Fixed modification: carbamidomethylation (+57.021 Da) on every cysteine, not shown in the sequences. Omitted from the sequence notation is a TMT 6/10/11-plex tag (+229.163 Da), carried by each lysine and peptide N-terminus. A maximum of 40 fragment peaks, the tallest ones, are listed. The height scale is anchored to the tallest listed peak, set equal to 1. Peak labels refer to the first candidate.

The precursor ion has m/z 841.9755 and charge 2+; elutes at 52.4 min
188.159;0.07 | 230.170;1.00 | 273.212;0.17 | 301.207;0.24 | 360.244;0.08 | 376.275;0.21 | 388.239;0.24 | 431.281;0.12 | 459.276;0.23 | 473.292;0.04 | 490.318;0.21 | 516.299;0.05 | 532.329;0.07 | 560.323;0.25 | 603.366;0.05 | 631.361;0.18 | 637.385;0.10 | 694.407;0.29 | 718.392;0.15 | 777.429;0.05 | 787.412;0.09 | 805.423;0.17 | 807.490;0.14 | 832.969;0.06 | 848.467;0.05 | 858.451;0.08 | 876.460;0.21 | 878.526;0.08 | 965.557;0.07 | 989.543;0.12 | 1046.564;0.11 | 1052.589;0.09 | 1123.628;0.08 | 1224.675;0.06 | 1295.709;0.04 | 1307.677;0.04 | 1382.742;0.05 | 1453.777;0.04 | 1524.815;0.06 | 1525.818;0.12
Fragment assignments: [(376.275, "y1"), (490.318, "y2"), (637.385, "y3"), (694.407, "y4"), (807.490, "y5"), (878.526, "y6"), (965.557, "y7"), (1052.589, "y8"), (1123.628, "y9"), (1224.675, "y10"), (1295.709, "y11"), (1382.742, "y12"), (301.207, "b1"), (388.239, "b2"), (459.276, "b3"), (560.323, "b4"), (631.361, "b5"), (718.392, "b6"), (805.423, "b7"), (876.460, "b8"), (989.543, "b9"), (1046.564, "b10"), (1307.677, "b12"), (473.292, "y2-17"), (787.412, "b7-18"), (858.451, "b8-18"), (273.212, "a1"), (360.244, "a2"), (431.281, "a3"), (532.329, "a4"), (603.366, "a5"), (777.429, "a7"), (848.467, "a8"), (832.969, "p-18(2+)"), (230.170, "tag ion")]
Candidate peptides:
1) ASATASSALGFNK | 99%
Elemental formula: C68[13C]8H125N17[15N]2O23
Precursor mass error: -2.4 ppm
From protein: Histone-lysine N-methyltransferase NSD2 (Nsd2, Q8BVE8)
Organism: Mus musculus
Neutral mass: 1681.936 Da

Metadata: Organisms in this study: Homo sapiens and Mus musculus. Sample details: method: TMT isobaric labelling, high pH reversed-phase fractionation, nanoLC-MS/MS DDA; fraction: fraction 3. Enzyme: trypsin. Fragmented using HCD.